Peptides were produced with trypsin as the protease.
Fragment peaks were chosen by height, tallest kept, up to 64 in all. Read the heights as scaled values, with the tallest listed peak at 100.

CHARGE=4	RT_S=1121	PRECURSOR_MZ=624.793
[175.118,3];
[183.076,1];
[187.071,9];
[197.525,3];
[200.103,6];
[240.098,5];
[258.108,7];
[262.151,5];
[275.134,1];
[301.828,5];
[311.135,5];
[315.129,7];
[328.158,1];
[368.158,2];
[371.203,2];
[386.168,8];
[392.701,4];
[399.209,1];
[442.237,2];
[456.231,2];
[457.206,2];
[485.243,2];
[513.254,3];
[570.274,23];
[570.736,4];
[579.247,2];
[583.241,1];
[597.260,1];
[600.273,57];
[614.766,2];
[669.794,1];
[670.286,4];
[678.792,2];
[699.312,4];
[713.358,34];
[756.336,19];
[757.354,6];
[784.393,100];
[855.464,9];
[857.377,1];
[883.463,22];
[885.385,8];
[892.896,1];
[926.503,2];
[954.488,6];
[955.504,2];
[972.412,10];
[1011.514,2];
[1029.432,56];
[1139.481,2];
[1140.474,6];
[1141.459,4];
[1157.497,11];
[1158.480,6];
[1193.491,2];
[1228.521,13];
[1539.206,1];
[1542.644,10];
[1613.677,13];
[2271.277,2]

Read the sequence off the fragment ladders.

Given a precursor m/z of 624.793 and a charge of 4+, the neutral mass equals 2495.143 Da.

Reading from the C-terminal end, the y series starts at water plus a proton (19.018):
y1 175.118: +156.100 = R
y2 262.151: +87.033 = S
y3 399.209: +137.058 = H
y4 456.231: +57.022 = G
y5 513.254: +57.023 = G
y6 570.274: +57.020 = G
y7 699.312: +129.038 = E
y8 756.336: +57.024 = G
y9 885.385: +129.049 = E
y10 972.412: +87.027 = S
y11 1029.432: +57.020 = G
y12 1157.497: +128.065 = Q
y13 1228.521: +71.024 = A
y? 1542.644: +314.123 = a gap (could be Q + W, in either order)
y? 1613.677: +71.033 = A
The last y ion falls 882.47 short of MH+, which corresponds to residues left unassigned

b-ion ladder, read starting at the N-terminus, from a single proton (1.007):
b? 371.203: +370.196 = residues left unassigned
b? 485.243: +114.040 = N
b? 600.273: +115.030 = D
b? 713.358: +113.085 = L/I
b? 784.393: +71.035 = A
b? 883.463: +99.070 = V
b? 954.488: +71.025 = A
b? 1011.514: +57.026 = G

b 1011.514 plus y 1228.521 differs from the neutral mass plus two protons by 257.12 = a gap (could be A + W, or E + K, in either order)

The steps fix {370.196}NDLAVAG{257.12}AQGSEGEGGGHSR, where a mass stands for residues that they leave open. I and L are not distinguished.

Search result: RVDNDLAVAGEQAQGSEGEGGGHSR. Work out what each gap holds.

370.196: RVD, 370.196 by calculation
257.12: EQ, 257.101 by calculation
The whole peptide comes to 2495.139 Da, against 2495.143 measured.

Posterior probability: 99%
Annotated peaks: 175.118 (y1), 187.071 (int(GE)), 200.103 (int(QA)), 240.098 (int(EQ-18)), 258.108 (int(EQ)), 262.151 (y2), 315.129 (int(GEQ)), 328.158 (int(QAQ)), 371.203 (b3), 386.168 (int(AGEQ)), 392.701 (b7^2), 399.209 (y3), 442.237 (b8^2), 456.231 (y4), 457.206 (int(EQAQ)), 485.243 (b4), 513.254 (y5), 570.274 (y6), 570.736 (y12-17^2), 579.247 (y12^2), 583.241 (b5-17), 600.273 (b5), 614.766 (y13^2), 669.794 (y14-18^2), 670.286 (y14-17^2), 678.792 (y14^2), 699.312 (y7), 713.358 (b6), 756.336 (y8), 784.393 (b7), 855.464 (a8), 883.463 (b8), 885.385 (y9), 926.503 (a9), 954.488 (b9), 972.412 (y10), 1011.514 (b10), 1029.432 (y11), 1139.481 (y12-18), 1140.474 (y12-17), 1157.497 (y12), 1228.521 (y13), 1542.644 (y16), 1613.677 (y17)